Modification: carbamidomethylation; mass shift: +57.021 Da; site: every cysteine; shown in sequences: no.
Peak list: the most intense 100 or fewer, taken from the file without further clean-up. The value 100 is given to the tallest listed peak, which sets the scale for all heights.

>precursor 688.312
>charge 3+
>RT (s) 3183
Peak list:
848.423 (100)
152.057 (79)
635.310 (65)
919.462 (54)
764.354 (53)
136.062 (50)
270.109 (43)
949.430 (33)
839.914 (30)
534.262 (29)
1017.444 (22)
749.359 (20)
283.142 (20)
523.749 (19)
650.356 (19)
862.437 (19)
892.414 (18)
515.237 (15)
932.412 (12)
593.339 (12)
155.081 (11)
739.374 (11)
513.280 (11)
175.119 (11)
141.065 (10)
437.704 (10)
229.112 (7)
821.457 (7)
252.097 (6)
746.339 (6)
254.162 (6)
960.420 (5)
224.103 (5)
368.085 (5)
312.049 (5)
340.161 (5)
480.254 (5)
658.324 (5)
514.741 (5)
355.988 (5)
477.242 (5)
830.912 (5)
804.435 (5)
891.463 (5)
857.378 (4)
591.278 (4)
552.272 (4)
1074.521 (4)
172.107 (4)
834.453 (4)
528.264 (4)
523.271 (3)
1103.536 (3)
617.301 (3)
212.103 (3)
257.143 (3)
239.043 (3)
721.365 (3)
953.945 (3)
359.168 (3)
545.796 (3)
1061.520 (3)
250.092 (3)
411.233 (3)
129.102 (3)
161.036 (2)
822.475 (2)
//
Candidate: S[Phospho]AEPRPELGPGQETGTNSR
Estimated confidence: high
Other possibilities: none found
Modified residues: phosphorylation on S1
Molecular formula: C80H132N27O35P
Monoisotopic mass: 2061.9117 Da
Backbone bonds with an ion: 11 of 18
From protein: Microtubule cross-linking factor 1 (MTCL1, Q9Y4B5)
Location: 1791-1809
Organism: Homo sapiens
Residues whose order the peaks leave open: S1-A2, P4-L8, T16-S18
What each peak is:
175.119 y1
477.242 y4
534.262 y5
635.310 y6
764.354 y7
892.414 y8
949.430 y9
523.749 y10 2+
848.423 y16 2+
239.043 b2
368.085 b3
960.420 b8
1017.444 b9
359.168 y3-NH3
617.301 y6-H2O
746.339 y7-H2O
437.704 y8-H2O 2+
932.412 y9-NH3
514.741 y10-H2O 2+
515.237 y10-NH3 2+
839.914 y16-NH3 2+
141.065 b2-H3PO4
270.109 b3-H3PO4
749.359 b7-H3PO4
862.437 b8-H3PO4
919.462 b9-H3PO4
155.081 internal GP
212.103 internal GPG
254.162 internal PR
283.142 internal PGQ
340.161 internal GPGQ
480.254 internal EPRP
593.339 internal PRPEL

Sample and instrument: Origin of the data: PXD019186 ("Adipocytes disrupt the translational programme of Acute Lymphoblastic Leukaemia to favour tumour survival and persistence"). Organism(s): Homo sapiens. Experimental condition: strain: Nalm-6; material: leukaemia cells isolated from co-culture; health: acute lymphoblastic leukaemia; medium: RPMI 1640 with 10% FBS; extract: phosphopeptides (TiO2 enrichment). Enzyme used for proteolysis: trypsin. Spectra were acquired on Q Exactive.